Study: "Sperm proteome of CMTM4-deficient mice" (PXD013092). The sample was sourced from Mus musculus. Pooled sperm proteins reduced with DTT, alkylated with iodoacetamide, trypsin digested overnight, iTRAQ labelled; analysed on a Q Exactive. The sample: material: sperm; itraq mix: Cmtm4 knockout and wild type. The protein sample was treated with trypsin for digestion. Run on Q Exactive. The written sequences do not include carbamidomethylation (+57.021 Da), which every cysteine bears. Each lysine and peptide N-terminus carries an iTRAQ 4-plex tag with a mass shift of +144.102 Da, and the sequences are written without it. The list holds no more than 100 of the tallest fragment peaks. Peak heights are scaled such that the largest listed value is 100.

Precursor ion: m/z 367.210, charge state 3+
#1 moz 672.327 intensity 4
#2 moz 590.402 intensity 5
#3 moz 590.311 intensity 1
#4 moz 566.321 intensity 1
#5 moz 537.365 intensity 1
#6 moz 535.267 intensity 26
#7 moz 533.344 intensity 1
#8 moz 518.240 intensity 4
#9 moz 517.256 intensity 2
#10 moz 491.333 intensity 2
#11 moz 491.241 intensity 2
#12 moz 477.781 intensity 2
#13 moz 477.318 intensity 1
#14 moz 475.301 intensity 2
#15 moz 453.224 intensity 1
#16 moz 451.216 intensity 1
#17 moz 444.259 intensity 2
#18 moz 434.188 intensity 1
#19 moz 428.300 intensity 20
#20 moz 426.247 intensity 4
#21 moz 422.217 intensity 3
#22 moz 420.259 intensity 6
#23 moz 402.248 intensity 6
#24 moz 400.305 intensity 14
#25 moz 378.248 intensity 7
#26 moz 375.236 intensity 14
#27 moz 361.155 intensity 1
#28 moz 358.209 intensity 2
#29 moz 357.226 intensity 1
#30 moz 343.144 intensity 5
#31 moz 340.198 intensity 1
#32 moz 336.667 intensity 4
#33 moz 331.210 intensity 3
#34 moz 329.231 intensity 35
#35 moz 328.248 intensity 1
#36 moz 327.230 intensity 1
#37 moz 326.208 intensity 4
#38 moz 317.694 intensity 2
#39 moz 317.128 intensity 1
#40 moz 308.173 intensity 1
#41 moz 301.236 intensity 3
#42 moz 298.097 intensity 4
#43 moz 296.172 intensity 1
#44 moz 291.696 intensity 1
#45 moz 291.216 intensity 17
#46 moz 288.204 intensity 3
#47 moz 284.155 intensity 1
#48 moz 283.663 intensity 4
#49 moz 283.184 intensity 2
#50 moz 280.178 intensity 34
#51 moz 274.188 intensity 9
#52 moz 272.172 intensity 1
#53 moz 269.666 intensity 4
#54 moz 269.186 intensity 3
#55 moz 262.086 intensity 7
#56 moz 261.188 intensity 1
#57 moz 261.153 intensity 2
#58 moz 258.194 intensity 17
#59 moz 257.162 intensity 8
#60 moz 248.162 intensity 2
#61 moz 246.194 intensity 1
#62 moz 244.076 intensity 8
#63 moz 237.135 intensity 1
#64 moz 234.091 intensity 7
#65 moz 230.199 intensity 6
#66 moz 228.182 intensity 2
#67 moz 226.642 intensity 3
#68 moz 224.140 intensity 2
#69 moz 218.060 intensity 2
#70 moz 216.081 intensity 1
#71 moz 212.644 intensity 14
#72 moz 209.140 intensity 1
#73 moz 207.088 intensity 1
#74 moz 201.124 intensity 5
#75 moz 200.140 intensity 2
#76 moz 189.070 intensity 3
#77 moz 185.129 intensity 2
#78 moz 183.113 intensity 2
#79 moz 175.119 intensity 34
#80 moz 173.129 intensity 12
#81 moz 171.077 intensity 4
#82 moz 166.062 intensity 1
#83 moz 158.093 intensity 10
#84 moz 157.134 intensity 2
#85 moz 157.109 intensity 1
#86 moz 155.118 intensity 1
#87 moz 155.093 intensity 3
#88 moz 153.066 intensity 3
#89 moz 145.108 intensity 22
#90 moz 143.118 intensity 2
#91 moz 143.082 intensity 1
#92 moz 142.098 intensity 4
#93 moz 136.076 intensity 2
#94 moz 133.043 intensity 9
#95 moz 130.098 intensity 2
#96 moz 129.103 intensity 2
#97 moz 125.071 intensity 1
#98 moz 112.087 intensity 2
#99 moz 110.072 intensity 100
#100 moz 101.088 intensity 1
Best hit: IAVHCTVR, probability 0.99
Formula: C44[13C]3H82N15[15N]O12S | Share of listed intensity explained: 67% | Cleavages seen: 7 of 7 | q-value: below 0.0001 | Protein match: Large ribosomal subunit protein uL5 (Rpl11, Q9CXW4) | Species: Mus musculus | Order taken from the database: none
Assigned peaks: 110.072 -> imm(H), 112.087 -> imm(R-NH3), 133.043 -> imm(C(cam)), 145.108 -> whole tag, 157.109 -> y1-H2O, 158.093 -> y1-NH3, 173.129 -> int. TV-CO, 175.119 -> y1, 183.113 -> int. TV-H2O, 201.124 -> int. TV, 209.140 -> int. VH-CO, 230.199 -> a1, 234.091 -> int. CT-CO, 237.135 -> int. VH, 244.076 -> int. CT-H2O, 257.162 -> y2-NH3, 258.194 -> b1, 262.086 -> int. CT, 274.188 -> y2, 283.184 -> b4^2+, 298.097 -> int. HC, 301.236 -> a2, 308.173 -> int. AVH, 329.231 -> b2, 336.667 -> y5^2+, 343.144 -> int. CTV-H2O, 357.226 -> y3-H2O, 358.209 -> y3-NH3, 361.155 -> int. CTV, 375.236 -> y3, 400.305 -> a3, 428.300 -> b3, 517.256 -> y4-H2O, 518.240 -> y4-NH3, 535.267 -> y4, 672.327 -> y5